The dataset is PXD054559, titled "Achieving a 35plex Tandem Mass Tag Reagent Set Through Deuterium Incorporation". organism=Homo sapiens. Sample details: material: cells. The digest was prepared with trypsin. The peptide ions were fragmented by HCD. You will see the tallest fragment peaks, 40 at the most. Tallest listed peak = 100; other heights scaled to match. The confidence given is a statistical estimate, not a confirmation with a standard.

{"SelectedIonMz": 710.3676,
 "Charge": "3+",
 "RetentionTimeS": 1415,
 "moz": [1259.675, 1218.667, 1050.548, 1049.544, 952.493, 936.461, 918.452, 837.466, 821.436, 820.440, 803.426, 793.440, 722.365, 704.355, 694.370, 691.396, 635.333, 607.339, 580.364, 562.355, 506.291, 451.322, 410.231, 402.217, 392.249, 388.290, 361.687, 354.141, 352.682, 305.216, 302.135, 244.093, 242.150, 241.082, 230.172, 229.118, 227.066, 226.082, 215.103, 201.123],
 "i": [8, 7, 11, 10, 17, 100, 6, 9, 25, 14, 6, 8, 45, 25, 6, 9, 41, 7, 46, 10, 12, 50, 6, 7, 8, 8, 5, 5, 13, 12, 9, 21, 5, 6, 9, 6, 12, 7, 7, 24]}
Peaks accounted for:
201.123 → DI-CO internal
215.103 → VD internal
226.082 → NE-H2O internal
229.118 → DI internal
242.150 → IQ internal
244.093 → NE internal
302.135 → SVD internal
305.216 → tag ion
392.249 → b1
410.231 → y4-H2O 2+
451.322 → y1
506.291 → b2
562.355 → y2-H2O
580.364 → y2
607.339 → a3
635.333 → b3
691.396 → y3-H2O
694.370 → a4
722.365 → b4
793.440 → a5
803.426 → b5-H2O
820.440 → y4-NH3
821.436 → b5
837.466 → y4
918.452 → b6-H2O
936.461 → b6
952.493 → y5
1049.544 → b7
1050.548 → b7 13C
Sequences that fit:
- [TMTpro]-SNESVDIQDQEEK[TMTpro]: 99%
Modifications: a TMTpro tag on the N-terminus and a TMTpro tag on K13
Cleavages seen: 11 of 12
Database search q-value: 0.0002
Stretches of unproven order: Q10-E11